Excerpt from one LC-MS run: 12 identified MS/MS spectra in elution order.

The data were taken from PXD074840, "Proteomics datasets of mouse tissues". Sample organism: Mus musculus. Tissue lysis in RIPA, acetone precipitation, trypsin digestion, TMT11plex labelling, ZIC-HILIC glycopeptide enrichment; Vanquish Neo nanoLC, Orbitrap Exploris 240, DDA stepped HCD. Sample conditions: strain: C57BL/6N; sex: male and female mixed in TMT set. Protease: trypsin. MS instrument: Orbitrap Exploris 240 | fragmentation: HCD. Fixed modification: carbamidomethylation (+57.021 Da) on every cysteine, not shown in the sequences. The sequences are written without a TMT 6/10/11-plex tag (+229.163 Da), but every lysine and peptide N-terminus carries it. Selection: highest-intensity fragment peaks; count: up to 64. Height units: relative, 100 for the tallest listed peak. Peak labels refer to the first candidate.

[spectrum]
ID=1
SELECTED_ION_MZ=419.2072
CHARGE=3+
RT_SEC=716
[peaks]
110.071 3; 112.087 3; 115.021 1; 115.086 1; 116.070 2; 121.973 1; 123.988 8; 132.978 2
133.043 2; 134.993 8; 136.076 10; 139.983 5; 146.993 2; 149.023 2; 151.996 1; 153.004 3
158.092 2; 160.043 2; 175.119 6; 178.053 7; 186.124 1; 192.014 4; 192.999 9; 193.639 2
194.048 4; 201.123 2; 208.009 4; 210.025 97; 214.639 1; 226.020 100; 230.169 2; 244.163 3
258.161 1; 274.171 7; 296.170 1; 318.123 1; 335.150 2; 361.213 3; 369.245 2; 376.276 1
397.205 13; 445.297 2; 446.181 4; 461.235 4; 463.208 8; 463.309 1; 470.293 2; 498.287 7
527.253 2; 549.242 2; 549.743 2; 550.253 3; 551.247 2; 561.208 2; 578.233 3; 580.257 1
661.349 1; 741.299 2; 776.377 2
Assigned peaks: 175.119: y1; 335.150: y2; 463.208: y3; 578.233: y4; 741.299: y5; 193.639: b1++; 258.161: b2++; 397.205: b4++; 461.235: b5++; 158.092: y1-NH3; 318.123: y2-NH3; 446.181: y3-NH3; 561.208: y4-NH3; 498.287: b2-NH3; 661.349: b3-NH3; 776.377: b4-NH3; 112.087: imm(R-NH3); 133.043: imm(C(cam)); 136.076: imm(Y); 230.169: tag ion
Suggested sequence: REYDQCR 99%
Formula: C48[13C]4H83N16[15N]O17S
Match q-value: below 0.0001
Neutral mass: 1254.600 Da
Order taken from the database: none

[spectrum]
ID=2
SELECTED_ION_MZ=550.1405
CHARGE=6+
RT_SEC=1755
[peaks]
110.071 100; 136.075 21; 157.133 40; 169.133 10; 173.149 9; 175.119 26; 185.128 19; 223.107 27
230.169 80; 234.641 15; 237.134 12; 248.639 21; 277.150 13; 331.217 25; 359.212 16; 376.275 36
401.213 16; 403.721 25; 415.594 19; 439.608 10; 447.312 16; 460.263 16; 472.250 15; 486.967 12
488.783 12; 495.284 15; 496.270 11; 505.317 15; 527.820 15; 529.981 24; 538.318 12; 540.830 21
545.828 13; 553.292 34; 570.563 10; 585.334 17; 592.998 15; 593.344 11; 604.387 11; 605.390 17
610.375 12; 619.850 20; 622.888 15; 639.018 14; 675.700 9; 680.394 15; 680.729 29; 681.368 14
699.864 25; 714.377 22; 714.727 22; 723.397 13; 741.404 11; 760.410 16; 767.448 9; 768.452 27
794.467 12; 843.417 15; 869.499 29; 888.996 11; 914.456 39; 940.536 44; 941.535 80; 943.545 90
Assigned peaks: 376.275: y1; 505.317: y2; 622.888: y6++; 415.594: y6+++; 888.996: y11++; 592.998: y11+++; 681.368: y14+++; 359.212: b1; 496.270: b2; 248.639: b2++; 553.292: b3; 277.150: b3++; 403.721: b6++; 460.263: b7++; 869.499: y5-H2O; 331.217: a1; 110.071: imm(H); 230.169: tag ion
Suggested sequence: EHGPVGLVHVGAHTNTTDKPREEK 90%
Formula: C135[13C]12H238N39[15N]3O43
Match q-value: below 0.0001
Neutral mass: 3294.799 Da
Order taken from the database: P4-G6, V8-V10, G11-H13, T14-D18, K19-E22

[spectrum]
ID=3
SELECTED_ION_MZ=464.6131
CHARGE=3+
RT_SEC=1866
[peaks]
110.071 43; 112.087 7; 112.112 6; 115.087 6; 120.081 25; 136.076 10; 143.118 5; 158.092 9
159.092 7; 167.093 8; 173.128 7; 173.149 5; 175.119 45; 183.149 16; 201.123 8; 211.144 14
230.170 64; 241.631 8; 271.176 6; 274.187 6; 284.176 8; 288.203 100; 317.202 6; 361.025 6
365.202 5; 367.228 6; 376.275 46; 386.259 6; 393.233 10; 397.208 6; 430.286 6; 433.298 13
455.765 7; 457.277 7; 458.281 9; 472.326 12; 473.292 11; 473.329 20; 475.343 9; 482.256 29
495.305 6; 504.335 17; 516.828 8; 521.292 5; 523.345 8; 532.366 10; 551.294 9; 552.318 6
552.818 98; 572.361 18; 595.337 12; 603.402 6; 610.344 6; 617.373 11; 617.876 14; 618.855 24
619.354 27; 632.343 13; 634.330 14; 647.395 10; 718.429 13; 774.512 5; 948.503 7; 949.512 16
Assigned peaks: 175.119: y1; 288.203: y2; 317.202: b1; 430.286: b2; 632.343: b4; 495.305: b5++; 552.818: b6++; 158.092: y1-NH3; 271.176: y2-NH3; 112.087: imm(R-NH3); 230.170: tag ion
Suggested sequence: SLSDKDLR 99%
Formula: C54[13C]8H108N14[15N]2O19
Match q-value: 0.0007
Neutral mass: 1390.817 Da
Order taken from the database: S3-D4

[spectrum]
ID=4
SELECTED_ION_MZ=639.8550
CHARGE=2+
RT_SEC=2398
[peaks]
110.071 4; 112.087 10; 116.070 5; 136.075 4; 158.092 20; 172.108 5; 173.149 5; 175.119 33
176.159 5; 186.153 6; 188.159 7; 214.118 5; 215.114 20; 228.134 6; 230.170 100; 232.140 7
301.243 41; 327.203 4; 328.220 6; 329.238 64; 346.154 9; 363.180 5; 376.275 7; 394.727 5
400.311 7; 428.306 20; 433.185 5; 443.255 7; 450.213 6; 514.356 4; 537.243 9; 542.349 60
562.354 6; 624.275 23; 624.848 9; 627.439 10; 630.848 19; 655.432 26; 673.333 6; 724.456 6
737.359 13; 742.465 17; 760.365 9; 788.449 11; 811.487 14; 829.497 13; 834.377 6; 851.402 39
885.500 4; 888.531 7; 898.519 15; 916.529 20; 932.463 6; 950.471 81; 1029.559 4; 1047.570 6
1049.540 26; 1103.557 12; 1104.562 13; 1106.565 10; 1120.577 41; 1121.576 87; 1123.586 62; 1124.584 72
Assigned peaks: 175.119: y1; 232.140: y2; 363.180: y3; 450.213: y4; 537.243: y5; 624.275: y6; 737.359: y7; 851.402: y8; 950.471: y9; 329.238: b1; 428.306: b2; 542.349: b3; 655.432: b4; 742.465: b5; 829.497: b6; 916.529: b7; 1047.570: b8; 158.092: y1-NH3; 215.114: y2-NH3; 346.154: y3-NH3; 433.185: y4-NH3; 834.377: y8-NH3; 932.463: y9-H2O; 724.456: b5-H2O; 811.487: b6-H2O; 898.519: b7-H2O; 1029.559: b8-H2O; 301.243: a1; 400.311: a2; 514.356: a3; 627.439: a4; 888.531: a7; 630.848: p-H2O++; 214.118: int VN; 228.134: int NI; 327.203: int VNI; 112.087: imm(R-NH3); 230.170: tag ion
Suggested sequence: VVNISSSMGR 99%
Formula: C50[13C]4H96N15[15N]O17S
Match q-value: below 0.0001
Neutral mass: 1277.695 Da
Order taken from the database: none

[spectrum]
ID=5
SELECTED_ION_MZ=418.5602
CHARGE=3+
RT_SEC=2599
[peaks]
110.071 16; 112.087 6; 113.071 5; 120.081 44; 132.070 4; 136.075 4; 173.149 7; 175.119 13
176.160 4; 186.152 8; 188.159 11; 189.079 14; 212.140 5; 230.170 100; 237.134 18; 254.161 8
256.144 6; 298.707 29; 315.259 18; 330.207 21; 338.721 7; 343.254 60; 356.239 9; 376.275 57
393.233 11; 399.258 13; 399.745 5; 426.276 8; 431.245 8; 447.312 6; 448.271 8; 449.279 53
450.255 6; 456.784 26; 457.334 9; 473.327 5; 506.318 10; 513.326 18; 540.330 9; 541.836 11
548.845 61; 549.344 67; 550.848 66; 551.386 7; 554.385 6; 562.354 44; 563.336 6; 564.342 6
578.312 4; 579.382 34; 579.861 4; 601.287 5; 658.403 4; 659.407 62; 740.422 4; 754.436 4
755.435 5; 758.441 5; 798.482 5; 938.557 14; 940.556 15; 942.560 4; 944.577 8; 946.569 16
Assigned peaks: 175.119: y1; 601.287: y5; 393.233: b1; 506.318: b2; 110.071: imm(H); 112.087: imm(R-NH3); 120.081: imm(F); 136.075: imm(Y); 230.170: tag ion
Suggested sequence: YIFGMTHR 90%
Formula: C55[13C]4H89N14[15N]O13S
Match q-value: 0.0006
Neutral mass: 1252.659 Da
Order taken from the database: G4-H7

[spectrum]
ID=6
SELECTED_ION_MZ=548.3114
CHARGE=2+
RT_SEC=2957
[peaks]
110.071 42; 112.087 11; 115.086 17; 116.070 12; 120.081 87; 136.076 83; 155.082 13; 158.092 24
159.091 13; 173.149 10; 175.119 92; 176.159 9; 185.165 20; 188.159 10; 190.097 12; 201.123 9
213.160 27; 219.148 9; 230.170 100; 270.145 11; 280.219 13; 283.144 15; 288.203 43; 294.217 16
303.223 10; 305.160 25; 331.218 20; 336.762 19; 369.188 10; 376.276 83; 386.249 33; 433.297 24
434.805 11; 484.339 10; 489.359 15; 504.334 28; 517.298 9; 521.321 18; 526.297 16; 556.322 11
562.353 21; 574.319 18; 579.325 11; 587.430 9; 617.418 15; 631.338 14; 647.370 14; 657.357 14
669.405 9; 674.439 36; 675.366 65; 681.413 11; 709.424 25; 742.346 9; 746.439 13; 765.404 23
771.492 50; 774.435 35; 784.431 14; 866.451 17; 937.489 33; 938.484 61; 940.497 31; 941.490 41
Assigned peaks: 175.119: y1; 579.325: y5; 765.404: y6; 331.218: b1; 517.298: b2; 574.319: b3; 675.366: b4; 774.435: b5; 158.092: y1-NH3; 305.160: y2-NH3; 657.357: b4-H2O; 303.223: a1; 647.370: a4; 746.439: a5; 112.087: imm(R-NH3); 120.081: imm(F); 159.091: imm(W); 230.170: tag ion
Suggested sequence: TWGTVFR 99%
Formula: C49[13C]4H79N12[15N]O12
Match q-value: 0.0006
Neutral mass: 1094.608 Da
Order taken from the database: none

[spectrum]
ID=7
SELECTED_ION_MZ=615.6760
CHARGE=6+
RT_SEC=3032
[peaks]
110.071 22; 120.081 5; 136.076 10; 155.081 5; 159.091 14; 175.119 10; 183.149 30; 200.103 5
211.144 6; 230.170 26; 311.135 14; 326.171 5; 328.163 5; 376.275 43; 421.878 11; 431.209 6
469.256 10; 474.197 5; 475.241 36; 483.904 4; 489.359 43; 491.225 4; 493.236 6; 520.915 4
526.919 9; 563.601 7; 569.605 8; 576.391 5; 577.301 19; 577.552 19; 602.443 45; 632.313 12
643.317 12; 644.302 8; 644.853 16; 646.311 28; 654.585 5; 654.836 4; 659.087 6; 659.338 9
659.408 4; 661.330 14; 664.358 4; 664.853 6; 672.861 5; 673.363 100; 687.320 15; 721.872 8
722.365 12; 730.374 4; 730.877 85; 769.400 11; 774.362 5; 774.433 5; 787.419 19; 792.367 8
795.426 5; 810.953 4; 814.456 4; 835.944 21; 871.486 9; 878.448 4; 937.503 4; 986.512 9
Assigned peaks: 376.275: y1; 489.359: y2; 602.443: y3; 937.503: b6; 469.256: b6++; 646.311: b9++; 431.209: b9+++; 493.236: b10+++; 526.919: b11+++; 569.605: b12+++; 769.400: b15+++; 878.448: b18+++; 110.071: imm(H); 159.091: imm(W); 230.170: tag ion
Suggested sequence: RGHIEDCGHWTQIEKPTEVNQILIK 90%
Formula: C155[13C]12H269N42[15N]3O46S
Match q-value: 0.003
Neutral mass: 3688.012 Da
Order taken from the database: R1-D6, C7-H9, I13-K15, P16-E18, V19-I22

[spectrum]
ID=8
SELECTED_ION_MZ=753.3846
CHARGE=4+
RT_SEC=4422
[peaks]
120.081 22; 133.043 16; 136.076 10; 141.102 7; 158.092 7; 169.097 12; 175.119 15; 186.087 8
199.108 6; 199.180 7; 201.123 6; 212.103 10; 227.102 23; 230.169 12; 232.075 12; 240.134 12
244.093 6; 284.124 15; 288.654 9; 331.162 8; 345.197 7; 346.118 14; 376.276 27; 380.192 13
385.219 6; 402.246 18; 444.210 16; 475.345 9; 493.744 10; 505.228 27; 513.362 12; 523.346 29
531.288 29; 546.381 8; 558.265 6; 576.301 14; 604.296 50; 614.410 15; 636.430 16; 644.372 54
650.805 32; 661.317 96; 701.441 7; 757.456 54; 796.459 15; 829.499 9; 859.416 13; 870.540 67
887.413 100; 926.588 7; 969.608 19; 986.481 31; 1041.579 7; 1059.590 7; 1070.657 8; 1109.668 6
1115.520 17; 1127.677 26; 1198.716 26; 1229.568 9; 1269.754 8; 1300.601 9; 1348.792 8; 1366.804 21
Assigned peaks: 376.276: y1; 523.346: y2; 636.430: y3; 796.459: y4; 513.362: b3; 614.410: b4; 701.441: b5; 829.499: b6; 1059.590: b8; 1041.579: b8-H2O; 120.081: imm(F); 133.043: imm(C(cam)); 230.169: tag ion
Suggested sequence: AVLTSQETLFGGSDCTGNFCLFK 90%
Formula: C127[13C]8H210N30[15N]2O41S2
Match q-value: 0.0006
Neutral mass: 3009.509 Da
Order taken from the database: A1-L3, E7-T8, L9-F19

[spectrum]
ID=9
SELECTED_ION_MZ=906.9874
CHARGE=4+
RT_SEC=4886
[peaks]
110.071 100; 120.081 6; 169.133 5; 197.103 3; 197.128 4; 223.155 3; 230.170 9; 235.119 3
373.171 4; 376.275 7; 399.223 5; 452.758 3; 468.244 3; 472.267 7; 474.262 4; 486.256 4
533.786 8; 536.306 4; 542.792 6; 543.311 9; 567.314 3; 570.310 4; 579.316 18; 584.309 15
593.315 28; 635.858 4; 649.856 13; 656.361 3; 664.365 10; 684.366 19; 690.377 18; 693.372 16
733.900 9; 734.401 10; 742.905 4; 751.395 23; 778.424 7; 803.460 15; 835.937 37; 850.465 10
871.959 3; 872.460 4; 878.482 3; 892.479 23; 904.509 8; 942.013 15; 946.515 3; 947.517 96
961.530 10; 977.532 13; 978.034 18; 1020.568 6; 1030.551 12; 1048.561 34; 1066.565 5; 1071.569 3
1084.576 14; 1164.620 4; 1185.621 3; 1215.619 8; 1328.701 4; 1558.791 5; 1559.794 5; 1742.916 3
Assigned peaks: 376.275: y1; 536.306: y2; 664.365: y4; 751.395: y5; 850.465: y6; 947.517: y7; 474.262: y7++; 1084.576: y8; 542.792: y8++; 1215.619: y9; 1328.701: y10; 1558.791: y12; 1742.916: y14; 871.959: y14++; 978.034: y16++; 472.267: b2; 543.311: b3; 690.377: b4; 803.460: b5; 904.509: b6; 961.530: b7; 1048.561: b8; 1185.621: b9; 593.315: b9++; 649.856: b10++; 693.372: b11++; 742.905: b12++; 778.424: b13++; 835.937: b14++; 892.479: b15++; 942.013: b16++; 977.532: b17++; 1030.551: b28+++; 1066.565: y8-H2O; 533.786: y8-H2O++; 584.309: b9-H2O++; 684.366: b11-H2O++; 733.900: b12-H2O++; 1020.568: a8; 169.133: int PV-CO; 197.128: int PV; 235.119: int HP; 373.171: int SVAD; 399.223: int VADL; 110.071: imm(H); 120.081: imm(F); 230.170: tag ion; 734.401: b12-H2O++ 13C; 872.460: y14++ 13C; 1559.794: y12 13C
Suggested sequence: NQAFLTGSHISVADLVAITELMHPVSAGCK 99%
Formula: C154[13C]8H264N40[15N]2O47S2
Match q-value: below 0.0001
Neutral mass: 3623.920 Da
Order taken from the database: N1-Q2, T19-E20, A27-G28

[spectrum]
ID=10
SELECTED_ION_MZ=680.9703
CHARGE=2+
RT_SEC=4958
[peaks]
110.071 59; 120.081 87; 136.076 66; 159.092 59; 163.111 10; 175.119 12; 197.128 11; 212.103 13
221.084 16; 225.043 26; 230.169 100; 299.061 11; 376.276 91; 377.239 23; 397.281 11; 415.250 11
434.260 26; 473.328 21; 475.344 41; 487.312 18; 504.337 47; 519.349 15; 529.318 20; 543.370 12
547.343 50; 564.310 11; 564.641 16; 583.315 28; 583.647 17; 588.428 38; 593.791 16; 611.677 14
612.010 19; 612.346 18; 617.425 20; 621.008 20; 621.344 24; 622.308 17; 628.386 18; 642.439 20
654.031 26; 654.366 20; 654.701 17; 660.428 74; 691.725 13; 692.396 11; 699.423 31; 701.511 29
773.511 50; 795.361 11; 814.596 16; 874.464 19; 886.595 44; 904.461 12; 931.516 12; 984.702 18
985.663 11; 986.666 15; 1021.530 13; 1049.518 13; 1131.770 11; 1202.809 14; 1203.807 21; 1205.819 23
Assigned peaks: 376.276: y1; 475.344: y2; 588.428: y3; 701.511: y4; 814.596: y5; 984.702: y7; 377.239: b1; 434.260: b2; 547.343: b3; 660.428: b4; 773.511: b5; 886.595: b6; 985.663: b7; 519.349: a3; 397.281: int GLLL; 120.081: imm(F); 230.169: tag ion
Suggested sequence: FGLLLLVK 99%
Formula: C62[13C]8H119N11[15N]2O13
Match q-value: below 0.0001
Neutral mass: 1359.926 Da
Order taken from the database: none

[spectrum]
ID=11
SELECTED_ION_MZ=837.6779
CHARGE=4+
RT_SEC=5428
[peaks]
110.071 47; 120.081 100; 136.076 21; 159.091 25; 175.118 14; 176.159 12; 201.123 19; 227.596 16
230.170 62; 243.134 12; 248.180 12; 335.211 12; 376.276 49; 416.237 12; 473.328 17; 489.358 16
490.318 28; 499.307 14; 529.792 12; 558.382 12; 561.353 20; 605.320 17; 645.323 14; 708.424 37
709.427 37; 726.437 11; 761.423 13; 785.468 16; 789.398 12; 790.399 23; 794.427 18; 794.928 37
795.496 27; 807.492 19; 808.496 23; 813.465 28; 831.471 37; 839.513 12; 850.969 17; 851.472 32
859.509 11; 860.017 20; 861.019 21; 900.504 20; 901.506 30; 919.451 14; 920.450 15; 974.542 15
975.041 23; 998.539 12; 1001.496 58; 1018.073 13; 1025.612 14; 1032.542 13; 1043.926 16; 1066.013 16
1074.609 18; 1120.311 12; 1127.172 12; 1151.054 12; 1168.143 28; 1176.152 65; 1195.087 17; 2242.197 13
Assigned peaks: 175.118: y1; 605.320: y4; 761.423: y5; 1001.496: y16++; 1066.013: y17++; 1151.054: y19++; 499.307: b3; 726.437: b6; 813.465: b7; 708.424: b6-H2O; 785.468: a7; 120.081: imm(F); 159.091: imm(W); 230.170: tag ion
Suggested sequence: TPALGGSFSGLEPMGLLWAMEPDRPFWR 90%
Formula: C152[13C]4H232N37[15N]O40S2
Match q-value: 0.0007
Neutral mass: 3346.682 Da
Order taken from the database: T1-A3, L4-G6, F8-S9, G10-L11, P13-D23, P25-W27

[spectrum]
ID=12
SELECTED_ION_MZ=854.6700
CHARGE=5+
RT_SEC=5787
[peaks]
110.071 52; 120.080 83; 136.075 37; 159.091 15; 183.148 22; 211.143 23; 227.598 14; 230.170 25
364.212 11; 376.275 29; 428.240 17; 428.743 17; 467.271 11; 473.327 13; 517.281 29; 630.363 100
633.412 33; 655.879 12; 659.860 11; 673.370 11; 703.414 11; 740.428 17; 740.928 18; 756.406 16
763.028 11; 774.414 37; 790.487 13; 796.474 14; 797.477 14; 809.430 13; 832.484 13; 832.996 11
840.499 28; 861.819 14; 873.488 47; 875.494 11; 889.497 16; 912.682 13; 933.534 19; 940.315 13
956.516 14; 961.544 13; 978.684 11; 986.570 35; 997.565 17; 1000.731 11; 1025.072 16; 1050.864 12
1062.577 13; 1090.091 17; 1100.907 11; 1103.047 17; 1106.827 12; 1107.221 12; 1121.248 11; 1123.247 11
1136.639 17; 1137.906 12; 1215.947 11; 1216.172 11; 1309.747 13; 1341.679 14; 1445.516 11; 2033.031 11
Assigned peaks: 376.275: y1; 633.412: y4; 796.474: y5; 933.534: y6; 467.271: y6++; 1062.577: y7; 1216.172: y19++; 517.281: b3; 630.363: b4; 840.499: b6; 1025.072: b17++; 1136.639: b19-H2O++; 110.071: imm(H); 136.075: imm(Y); 230.170: tag ion
Suggested sequence: EASIPIVNGLSDLYHPIQILADYLTLQEHYGSLK 90%
Formula: C191[13C]8H312N44[15N]2O57
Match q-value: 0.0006
Neutral mass: 4268.314 Da
Order taken from the database: E1-S3, P5-I6, V7-H15, P16-I17, Q18-Q27, G31-L33